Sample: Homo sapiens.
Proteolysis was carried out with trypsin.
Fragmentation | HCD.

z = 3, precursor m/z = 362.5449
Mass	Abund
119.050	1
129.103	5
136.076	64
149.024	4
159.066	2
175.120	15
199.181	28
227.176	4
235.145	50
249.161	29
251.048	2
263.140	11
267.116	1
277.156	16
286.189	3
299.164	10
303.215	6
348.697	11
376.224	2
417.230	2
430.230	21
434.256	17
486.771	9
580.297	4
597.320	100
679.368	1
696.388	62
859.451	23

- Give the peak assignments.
  175.12 (y1 +R) | 303.22 (y2 +K) | 434.26 (y3 +M) | 597.32 (y4 +Y) | 299.16 (y4^2) | 696.39 (y5 +V) | 348.70 (y5^2) | 859.45 (y6 +Y) | 430.23 (y6^2) | 486.77 (y7^2 +I) | 227.18 (b2 +II) | 286.19 (y2-NH3) | 417.23 (y3-NH3) | 580.30 (y4-NH3) | 679.37 (y5-NH3) | 199.18 (a2) | 235.15 (int YV-CO) | 249.16 (int IY-CO) | 263.14 (int YV) | 277.16 (int IY) | 376.22 (int IYV) | 136.08 (imm Y)

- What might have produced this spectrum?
  1. IIYVYMKR 99%

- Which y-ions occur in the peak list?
  y1, y2, y3, y4, y5, y6 and y7.

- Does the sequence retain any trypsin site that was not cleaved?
  The sequence shows 1: after K7.

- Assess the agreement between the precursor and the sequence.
  With a calculated m/z of 362.5441, the error comes to +2.3 ppm.